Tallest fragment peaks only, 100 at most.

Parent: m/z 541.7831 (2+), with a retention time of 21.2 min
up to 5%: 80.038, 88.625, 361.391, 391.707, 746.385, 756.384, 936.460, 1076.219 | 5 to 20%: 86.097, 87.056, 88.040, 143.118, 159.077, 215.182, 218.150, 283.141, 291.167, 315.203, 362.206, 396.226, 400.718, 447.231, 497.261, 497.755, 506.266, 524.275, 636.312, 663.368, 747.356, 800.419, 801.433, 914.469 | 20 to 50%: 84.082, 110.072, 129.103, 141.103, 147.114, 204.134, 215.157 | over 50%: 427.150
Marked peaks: y1+ +K at 147.114, y2+ +G at 204.134, y3+ +S at 291.167, y4+ +A at 362.206, y7+ +TSL at 663.368, y8+ +H at 800.419, y8++ at 400.718, y9+ +N at 914.469, y10++ +P at 506.266, b3+ +APN at 283.141, b10+ at 936.460, y1-H2O+ at 129.103, y8-H2O++ at 391.707, y10-H2O++ at 497.261, y10-NH3++ at 497.755, a2+ at 141.103, int AS at 159.077, imm. K-NH3 at 84.082, imm. L/I at 86.097, imm. N at 87.056, imm. H at 110.072
Interpretation: APNHTSLASGK (0.99)
Mods: none | Formula: C45H75N15O16 | Calculated monoisotopic mass: 1081.5516 Da | Precursor error: +0.0 ppm | Intensity explained: 59% | Backbone bonds with an ion: 8 of 10 | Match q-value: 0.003 | Protein's organism: Plasmodium falciparum | Order not shown by the fragments: T5-L7

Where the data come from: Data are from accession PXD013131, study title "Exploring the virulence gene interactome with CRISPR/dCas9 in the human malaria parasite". Origin (species): Plasmodium falciparum 3D7. The study identifies proteins associated with var virulence gene regulatory elements in Plasmodium falciparum by targeting a tagged, catalytically inactive Cas9 to var promoters or introns, cross-linking, and immunoprecipitating chromatin for label-free proteomics. A non-targeted dCas9 strain served as background control, with replicate immunoprecipitations per strain. Conditions of this sample: strain: 3D7. Enzymatic digestion was performed using trypsin. Setup: Q Exactive HF-X, HCD.